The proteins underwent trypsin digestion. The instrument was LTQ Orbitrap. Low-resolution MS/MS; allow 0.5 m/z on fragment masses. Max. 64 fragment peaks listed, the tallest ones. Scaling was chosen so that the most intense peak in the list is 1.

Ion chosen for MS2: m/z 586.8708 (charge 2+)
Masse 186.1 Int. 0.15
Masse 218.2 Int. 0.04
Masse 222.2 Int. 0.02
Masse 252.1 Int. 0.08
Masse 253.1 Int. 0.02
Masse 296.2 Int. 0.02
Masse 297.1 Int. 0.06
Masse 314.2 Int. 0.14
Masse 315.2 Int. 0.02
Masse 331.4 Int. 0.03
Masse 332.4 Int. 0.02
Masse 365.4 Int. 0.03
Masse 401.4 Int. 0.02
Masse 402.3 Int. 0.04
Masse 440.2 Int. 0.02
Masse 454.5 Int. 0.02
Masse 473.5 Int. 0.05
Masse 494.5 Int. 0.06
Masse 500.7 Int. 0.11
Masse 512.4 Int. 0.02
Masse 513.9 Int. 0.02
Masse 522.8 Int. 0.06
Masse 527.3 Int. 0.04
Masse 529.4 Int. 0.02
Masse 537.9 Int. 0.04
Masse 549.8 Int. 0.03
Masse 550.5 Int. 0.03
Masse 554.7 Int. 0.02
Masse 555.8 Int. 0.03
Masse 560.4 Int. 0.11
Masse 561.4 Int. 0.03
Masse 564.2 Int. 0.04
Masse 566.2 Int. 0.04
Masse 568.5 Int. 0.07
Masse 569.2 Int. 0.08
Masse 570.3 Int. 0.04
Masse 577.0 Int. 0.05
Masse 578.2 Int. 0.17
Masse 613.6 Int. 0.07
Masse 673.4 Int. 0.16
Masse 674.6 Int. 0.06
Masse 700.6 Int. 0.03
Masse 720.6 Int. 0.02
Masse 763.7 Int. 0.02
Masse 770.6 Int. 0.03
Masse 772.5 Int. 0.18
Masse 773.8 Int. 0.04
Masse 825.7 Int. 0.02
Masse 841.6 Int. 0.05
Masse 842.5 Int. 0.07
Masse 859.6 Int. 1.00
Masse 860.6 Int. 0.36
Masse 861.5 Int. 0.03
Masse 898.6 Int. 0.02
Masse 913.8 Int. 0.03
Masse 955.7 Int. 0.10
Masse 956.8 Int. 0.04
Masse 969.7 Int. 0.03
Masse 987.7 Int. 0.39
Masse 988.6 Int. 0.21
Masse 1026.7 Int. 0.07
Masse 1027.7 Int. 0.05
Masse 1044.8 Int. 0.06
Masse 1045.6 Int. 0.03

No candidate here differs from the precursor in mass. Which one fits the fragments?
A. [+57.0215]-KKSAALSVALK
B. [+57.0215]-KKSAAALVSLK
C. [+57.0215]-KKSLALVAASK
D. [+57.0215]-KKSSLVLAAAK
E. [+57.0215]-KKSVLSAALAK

Pick E, [+57.0215]-KKSVLSAALAK. b and y ions matched to peaks: 12 for A, 10 for B, 9 for C, 13 for D and 20 for E.

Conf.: probable, 90%
Peak annotations: b1 (186.1), y2 (218.2), b2-H2O (296.2), b2-NH3 (297.1), b2 (314.2), y3 (331.4), b3 (401.4), y4 (402.3), y5 (473.5), b4 (500.7), y6 (560.4), y6 13C (561.4), prec-H2O++ (578.2), b5 (613.6), y7 (673.4), y7 13C (674.6), b6 (700.6), y8 (772.5), y9-H2O (841.6), y9 (859.6), y9 13C (860.6), b9 (955.7), b9 13C (956.8), y10-H2O (969.7), y10 (987.7), y10 13C (988.6), b10 (1026.7), b10 13C (1027.7)